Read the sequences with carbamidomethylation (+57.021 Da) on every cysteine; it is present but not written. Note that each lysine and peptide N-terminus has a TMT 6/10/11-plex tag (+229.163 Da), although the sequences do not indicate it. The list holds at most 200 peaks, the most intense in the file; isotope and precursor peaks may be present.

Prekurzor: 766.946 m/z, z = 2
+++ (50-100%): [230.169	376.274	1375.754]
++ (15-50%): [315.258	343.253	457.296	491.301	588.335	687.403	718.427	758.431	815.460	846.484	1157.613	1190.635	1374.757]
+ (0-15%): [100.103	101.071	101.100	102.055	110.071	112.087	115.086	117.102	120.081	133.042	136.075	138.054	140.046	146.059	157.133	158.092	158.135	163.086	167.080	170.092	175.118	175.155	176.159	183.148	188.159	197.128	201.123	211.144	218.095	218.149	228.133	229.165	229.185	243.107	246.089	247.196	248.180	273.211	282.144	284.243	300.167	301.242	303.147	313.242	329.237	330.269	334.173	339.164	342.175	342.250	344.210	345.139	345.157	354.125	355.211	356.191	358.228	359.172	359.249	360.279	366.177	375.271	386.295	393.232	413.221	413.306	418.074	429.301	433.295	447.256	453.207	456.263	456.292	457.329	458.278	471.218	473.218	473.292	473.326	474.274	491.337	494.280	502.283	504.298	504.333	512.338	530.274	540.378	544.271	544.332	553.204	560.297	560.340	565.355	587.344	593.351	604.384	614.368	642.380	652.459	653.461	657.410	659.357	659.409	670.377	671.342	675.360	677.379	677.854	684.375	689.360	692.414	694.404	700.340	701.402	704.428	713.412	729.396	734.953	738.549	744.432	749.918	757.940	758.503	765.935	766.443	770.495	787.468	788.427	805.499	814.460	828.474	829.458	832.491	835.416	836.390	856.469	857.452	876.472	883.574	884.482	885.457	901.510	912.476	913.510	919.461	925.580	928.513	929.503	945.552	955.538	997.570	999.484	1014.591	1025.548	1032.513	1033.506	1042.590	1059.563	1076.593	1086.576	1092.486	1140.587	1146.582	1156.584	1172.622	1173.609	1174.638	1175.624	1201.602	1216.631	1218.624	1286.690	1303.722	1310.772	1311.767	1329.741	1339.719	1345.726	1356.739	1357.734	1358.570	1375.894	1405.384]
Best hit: LNMVQNLDK
Probability correct: 99%
Not ruled out: nothing close
Mods: only the fixed ones
Elemental formula: C61[13C]8H119N15[15N]2O19S
Share of listed intensity explained: 68%
Bond coverage: 8 of 8
Protein match: Signal transducer and activator of transcription (NEMVEDRAFT_v1g241935, A7S084)
Position in protein: 252-260
Organism: Nematostella vectensis
Measured neutral mass: 1531.877 Da
Order not shown by the fragments: none
Fragment annotation: 101.07 immonium Q | 218.10 int. NM-CO | 228.13 int. VQ | 230.17 whole tag | 243.11 int. QN | 246.09 int. NM | 315.26 a1+ | 342.18 int. VQN | 343.25 b1+ | 345.16 int. NMV | 356.19 int. QNL | 359.17 int. MVQ | 359.25 y1-NH3+ | 376.27 y1+ | 429.30 a2+ | 457.30 b2+ | 471.22 int. QNLD | 473.22 int. NMVQ | 473.29 y2-H2O+ | 474.27 y2-NH3+ | 491.30 y2+ | 560.34 a3+ | 588.34 b3+ | 604.38 y3+ | 659.41 a4+ | 670.38 b4-NH3+ | 687.40 b4+ | 701.40 y4-NH3+ | 718.43 y4+ | 757.94 precursor-H2O++ | 758.43 precursor-NH3++ | 787.47 a5+ | 815.46 b5+ | 828.47 y5-H2O+ | 829.46 y5-NH3+ | 846.48 y5+ | 901.51 a6+ | 912.48 b6-NH3+ | 929.50 b6+ | 945.55 y6+ | 1014.59 a7+ | 1042.59 b7+ | 1059.56 y7-NH3+ | 1076.59 y7+ | 1140.59 b8-NH3+ | 1157.61 b8+ | 1172.62 y8-H2O+ | 1173.61 y8-NH3+ | 1190.64 y8+

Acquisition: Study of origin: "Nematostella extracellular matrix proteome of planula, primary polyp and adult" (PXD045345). This one is from Nematostella vectensis. Experimental condition: material: decellularized mesoglea (extracellular matrix). Digestion: trypsin. Mass spectrometer: Q Exactive.